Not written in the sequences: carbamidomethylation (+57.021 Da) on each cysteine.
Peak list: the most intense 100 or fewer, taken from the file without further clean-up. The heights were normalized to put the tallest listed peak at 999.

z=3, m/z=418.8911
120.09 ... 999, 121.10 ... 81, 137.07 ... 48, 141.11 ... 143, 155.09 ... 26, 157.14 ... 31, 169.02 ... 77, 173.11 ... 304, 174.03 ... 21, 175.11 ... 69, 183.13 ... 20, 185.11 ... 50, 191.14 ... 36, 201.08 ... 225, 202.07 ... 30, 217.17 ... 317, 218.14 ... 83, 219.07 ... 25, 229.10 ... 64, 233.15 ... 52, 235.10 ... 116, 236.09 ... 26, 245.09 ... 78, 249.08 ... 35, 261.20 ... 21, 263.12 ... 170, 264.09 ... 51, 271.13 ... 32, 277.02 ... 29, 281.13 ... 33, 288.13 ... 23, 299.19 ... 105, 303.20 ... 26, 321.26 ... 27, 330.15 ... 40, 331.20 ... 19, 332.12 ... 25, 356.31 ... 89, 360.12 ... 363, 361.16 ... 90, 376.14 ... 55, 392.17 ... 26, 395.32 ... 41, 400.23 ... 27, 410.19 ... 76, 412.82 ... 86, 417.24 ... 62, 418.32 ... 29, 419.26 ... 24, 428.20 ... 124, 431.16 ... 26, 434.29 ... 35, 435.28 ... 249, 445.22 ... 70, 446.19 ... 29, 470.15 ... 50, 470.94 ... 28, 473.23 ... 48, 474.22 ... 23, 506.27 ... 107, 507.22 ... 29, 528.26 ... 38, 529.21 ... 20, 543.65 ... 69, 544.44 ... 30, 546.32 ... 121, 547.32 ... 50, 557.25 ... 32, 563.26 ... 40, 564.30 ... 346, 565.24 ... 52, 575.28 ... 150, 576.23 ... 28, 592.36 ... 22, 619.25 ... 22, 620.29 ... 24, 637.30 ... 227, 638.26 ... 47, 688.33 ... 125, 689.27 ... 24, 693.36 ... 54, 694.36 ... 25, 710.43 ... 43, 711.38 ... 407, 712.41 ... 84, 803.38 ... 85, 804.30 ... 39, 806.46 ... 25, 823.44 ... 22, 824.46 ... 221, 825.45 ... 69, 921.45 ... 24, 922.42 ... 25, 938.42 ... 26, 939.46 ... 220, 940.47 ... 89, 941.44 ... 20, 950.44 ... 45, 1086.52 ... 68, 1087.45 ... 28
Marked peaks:
| m/z | ion |
|---|---|
| 120.09 | F immonium |
| 711.38 | y5 |
| 564.30 | y4 |
| 435.28 | y3 |
| 824.46 | y6 |
| 939.46 | y7 |
| 141.11 | a2 |
| 546.32 | y4-18 |
| 940.47 | y7 iso1 |
| 356.31 | y5^2 |
| 412.82 | y6^2 |
| 712.41 | y5 iso1 |
| 169.02 | b2 |
| 825.45 | y6 iso1 |
| 1086.52 | y8 |
| 565.24 | y4 iso1 |
| 137.07 | y1-18 |
| 1087.45 | y8 iso1 |
| 321.26 | y2 |
| 155.09 | y1 |
| 431.16 | b4 |
| 303.20 | y2-18 |
| 288.13 | a3 |
| 592.36 | y9^2 |
ID: APFDLFENR[Label:13C(6)15N(4)]K[Label:13C(6)15N(2)] [firm]
Elemental formula: C45[13C]12H85N9[15N]6O16; Intensity explained: 42%; Bond coverage: 9 of 9; Source protein: Heat shock protein HSP 90-alpha (HSP90AA1, P07900); Position in protein: 347-356; Taxon: Homo sapiens; Precursor neutral mass: 1253.651 Da; Order not fixed by the main ion series: none

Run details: Sample organism: Homo sapiens. Instrument for these spectra: Orbitrap Fusion. Fragments were measured at unit resolution, so match them within 0.5 m/z.